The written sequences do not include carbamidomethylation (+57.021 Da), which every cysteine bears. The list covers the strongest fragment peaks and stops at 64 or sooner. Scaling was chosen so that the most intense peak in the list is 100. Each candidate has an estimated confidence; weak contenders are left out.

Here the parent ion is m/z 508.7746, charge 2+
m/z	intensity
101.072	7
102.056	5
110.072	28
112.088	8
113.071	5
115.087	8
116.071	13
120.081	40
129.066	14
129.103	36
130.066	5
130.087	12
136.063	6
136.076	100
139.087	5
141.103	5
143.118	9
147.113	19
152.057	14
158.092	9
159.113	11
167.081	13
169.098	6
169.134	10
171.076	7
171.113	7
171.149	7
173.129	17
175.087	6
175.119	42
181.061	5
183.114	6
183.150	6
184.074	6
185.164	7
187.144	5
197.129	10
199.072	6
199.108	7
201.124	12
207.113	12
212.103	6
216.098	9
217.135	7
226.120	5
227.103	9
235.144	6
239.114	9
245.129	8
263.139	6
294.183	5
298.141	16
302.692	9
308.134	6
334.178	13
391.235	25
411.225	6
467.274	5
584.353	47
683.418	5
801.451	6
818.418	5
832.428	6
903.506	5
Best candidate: TNPEALPFK, probability 99%
Chemical formula: C47H73N11O14
Calculated mass: 1015.5338 Da
Share of listed intensity explained: 21%
Protein match: ATP-dependent RNA helicase cyt-19, mitochondrial (cyt-19, Q1K8F7)
Protein positions: 343-351
Species: Neurospora crassa
Observed mass: 1015.535 Da
Order not fixed by the main ion series: T1-N2, P3-L6
Peak assignments:
  102.056 Imm-E
  120.081 Imm-F
  129.103 y1-H2O
  130.087 y1-NH3
  147.113 y1
  199.072 b2-NH3
  216.098 b2
  294.183 y2
  391.235 y3
  801.451 y7

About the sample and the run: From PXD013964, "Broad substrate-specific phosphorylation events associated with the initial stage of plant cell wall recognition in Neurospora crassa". Source organism: Neurospora crassa. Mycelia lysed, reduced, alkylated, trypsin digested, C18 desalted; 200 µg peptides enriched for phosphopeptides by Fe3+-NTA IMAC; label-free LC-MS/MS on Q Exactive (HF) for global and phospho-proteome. Sample conditions: strain: FGSC 2489; genotype: wild type; medium: Vogel's salts, pre-grown on 2% sucrose; treatment: glucomannodextrins; dose: 2 mM; time: 2 minute; extract: IMAC phosphopeptide enrichment. The digesting enzyme was trypsin.